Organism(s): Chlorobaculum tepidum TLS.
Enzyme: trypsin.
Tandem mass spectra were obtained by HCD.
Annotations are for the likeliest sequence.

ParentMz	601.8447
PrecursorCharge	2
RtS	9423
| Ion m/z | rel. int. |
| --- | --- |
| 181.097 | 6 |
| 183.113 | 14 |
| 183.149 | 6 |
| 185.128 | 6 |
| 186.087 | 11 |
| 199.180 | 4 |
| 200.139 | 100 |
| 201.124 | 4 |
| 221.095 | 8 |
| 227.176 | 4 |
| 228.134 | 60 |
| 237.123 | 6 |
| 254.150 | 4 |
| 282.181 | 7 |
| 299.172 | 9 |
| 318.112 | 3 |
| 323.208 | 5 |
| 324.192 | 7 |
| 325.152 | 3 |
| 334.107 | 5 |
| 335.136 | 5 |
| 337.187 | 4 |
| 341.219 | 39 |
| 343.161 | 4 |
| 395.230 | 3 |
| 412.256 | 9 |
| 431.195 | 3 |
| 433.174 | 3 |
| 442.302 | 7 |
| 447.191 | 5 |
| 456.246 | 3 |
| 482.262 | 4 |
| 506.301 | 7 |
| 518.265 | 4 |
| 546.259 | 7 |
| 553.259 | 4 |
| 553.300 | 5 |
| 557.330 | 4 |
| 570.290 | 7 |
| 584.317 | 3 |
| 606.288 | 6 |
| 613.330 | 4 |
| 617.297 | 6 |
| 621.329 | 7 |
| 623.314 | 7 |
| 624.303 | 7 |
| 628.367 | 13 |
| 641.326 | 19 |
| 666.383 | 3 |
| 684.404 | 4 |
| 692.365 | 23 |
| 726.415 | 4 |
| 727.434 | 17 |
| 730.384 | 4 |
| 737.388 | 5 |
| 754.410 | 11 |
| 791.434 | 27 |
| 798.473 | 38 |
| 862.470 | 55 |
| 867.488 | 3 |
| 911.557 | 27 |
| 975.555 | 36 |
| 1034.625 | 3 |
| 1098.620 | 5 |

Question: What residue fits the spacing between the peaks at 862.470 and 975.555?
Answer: The difference is 113.085, which corresponds to leucine or isoleucine (L/I), residue mass 113.084.

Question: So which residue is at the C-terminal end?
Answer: Lysine, i.e. K.

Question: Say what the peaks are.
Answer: 200.139 -> a2 | 228.134 -> b2 | 862.470 -> y8 | 341.219 -> b3 | 798.473 -> y8-CH4SO | 975.555 -> y9 | 911.557 -> y9-CH4SO | 791.434 -> y7 | 692.365 -> y6 | 727.434 -> y7-CH4SO | 628.367 -> y6-CH4SO | 412.256 -> b4 | 506.301 -> y4 | 621.329 -> y5 | 442.302 -> y4-CH4SO | 324.192 -> b3-NH3 | 185.128 -> int. LA | 447.191 -> int. ADM(ox)L | 334.107 -> int. ADM(ox) | 323.208 -> b3-H2O | 557.330 -> y5-CH4SO | 199.180 -> int. LL-CO | 227.176 -> int. LL | 395.230 -> b4-NH3 | 433.174 -> int. VADM(ox)

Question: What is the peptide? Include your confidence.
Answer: NLLAVADM(ox)LVK
Conf.: almost certain